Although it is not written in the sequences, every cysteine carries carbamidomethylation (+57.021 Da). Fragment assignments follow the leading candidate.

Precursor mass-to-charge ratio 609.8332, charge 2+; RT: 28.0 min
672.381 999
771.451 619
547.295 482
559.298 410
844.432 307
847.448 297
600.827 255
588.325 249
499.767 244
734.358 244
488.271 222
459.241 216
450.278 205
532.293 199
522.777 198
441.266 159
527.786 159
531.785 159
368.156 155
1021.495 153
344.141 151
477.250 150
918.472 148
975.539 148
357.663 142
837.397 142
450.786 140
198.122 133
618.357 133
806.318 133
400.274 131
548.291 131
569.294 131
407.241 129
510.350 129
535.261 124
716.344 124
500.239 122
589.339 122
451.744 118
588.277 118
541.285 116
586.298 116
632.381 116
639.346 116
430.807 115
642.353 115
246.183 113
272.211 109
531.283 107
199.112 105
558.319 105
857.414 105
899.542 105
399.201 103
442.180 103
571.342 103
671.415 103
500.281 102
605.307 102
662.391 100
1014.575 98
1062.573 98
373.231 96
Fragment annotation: y4 (559.298); y5 +L (672.381); y6 +V (771.451); y7 +K (899.542); y7^2 (450.278); y8 +D (1014.575); b5 (547.295); b9^2 (522.777); y4-18 (541.285); y7-18^2 (441.266); b6-18 (642.353); prec-18^2 (600.827)
ID: GFDKVLWTPR (prob. 0.99)
Error: -3.2 ppm
Bonds covered: 6 of 9
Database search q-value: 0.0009

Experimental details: Organism of origin: Ovis aries. Proteolytic enzyme: trypsin. Note that the instrument was timsTOF Pro.